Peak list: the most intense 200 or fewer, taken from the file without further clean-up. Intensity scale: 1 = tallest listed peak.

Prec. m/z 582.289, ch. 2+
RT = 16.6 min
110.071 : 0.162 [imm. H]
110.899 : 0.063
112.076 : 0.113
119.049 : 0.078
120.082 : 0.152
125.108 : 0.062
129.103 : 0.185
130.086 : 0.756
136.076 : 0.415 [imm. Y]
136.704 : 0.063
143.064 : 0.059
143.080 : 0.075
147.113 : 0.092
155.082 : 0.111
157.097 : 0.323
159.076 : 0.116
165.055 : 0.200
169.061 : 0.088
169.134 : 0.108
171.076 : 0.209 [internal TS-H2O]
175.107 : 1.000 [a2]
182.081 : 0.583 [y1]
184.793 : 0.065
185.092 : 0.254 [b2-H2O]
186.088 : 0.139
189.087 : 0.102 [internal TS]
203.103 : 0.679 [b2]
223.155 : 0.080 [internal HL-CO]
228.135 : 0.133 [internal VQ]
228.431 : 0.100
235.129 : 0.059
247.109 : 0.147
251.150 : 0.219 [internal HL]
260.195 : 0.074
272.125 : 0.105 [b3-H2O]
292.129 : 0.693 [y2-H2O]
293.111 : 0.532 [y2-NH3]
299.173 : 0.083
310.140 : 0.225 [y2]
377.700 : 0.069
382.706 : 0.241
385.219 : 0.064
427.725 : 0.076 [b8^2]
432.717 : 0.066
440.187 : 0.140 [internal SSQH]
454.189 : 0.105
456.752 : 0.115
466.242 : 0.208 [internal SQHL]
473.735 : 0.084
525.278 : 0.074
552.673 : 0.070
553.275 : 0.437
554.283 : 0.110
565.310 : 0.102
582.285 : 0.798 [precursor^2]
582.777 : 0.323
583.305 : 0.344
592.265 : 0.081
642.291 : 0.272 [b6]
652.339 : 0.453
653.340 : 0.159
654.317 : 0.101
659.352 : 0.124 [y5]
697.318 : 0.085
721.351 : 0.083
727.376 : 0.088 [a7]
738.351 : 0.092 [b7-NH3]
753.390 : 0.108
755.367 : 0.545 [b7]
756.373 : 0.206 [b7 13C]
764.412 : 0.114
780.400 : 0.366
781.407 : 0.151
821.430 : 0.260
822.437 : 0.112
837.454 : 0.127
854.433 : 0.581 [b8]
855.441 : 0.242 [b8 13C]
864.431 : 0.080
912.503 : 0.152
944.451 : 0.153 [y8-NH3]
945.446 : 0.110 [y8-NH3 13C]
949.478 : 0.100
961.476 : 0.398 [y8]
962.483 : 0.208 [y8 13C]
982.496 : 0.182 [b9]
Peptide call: TTSSQHLVQY (0.99)
Chemical formula: C50H78N14O18 | Calculated monoisotopic mass: 1162.5619 Da | Matched intensity: 55% | Cleavages seen: 6 of 9 | Protein: Unconventional myosin-XVIIIa (Myo18a, D3ZFD0) | Organism: Rattus norvegicus | Precursor neutral mass: 1162.563 Da | Specificity: one end was not made by the enzyme

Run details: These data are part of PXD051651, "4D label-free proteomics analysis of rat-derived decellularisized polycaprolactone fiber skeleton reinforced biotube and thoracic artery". Species: Rattus norvegicus. Decellularized scaffolds trypsin-digested; peptides separated on EASY-nLC 1000 nano-UHPLC, NSI ionization, analysed label-free (4D) on Orbitrap Exploris 480. Digestion was done with trypsin. MS2 fragmentation method: HCD.